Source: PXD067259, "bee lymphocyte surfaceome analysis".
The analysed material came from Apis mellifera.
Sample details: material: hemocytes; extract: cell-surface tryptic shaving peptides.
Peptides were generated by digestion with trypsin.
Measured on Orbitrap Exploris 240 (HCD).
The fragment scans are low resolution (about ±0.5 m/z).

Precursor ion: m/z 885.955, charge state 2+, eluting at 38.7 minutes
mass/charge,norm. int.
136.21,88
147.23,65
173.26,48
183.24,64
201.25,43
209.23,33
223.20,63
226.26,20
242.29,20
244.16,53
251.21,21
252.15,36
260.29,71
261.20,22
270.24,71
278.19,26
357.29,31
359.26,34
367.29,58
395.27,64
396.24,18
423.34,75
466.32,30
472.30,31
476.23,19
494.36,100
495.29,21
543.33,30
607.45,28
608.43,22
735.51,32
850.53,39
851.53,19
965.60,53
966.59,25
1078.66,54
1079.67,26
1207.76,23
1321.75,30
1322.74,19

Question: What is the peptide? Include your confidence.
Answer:
1. ADAHVNLESVDNFVIK (confident, 99%)

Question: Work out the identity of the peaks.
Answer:
- y1, 147.23
- y2-H2O, 242.29
- y2, 260.29
- y3, 359.26
- a4, 367.29
- b4, 395.27
- b4 13C, 396.24
- a5, 466.32
- b5-H2O, 476.23
- b5, 494.36
- b5 13C, 495.29
- y6, 735.51
- b8, 850.53
- b8 13C, 851.53

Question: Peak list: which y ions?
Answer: y1, y2, y3 and y6.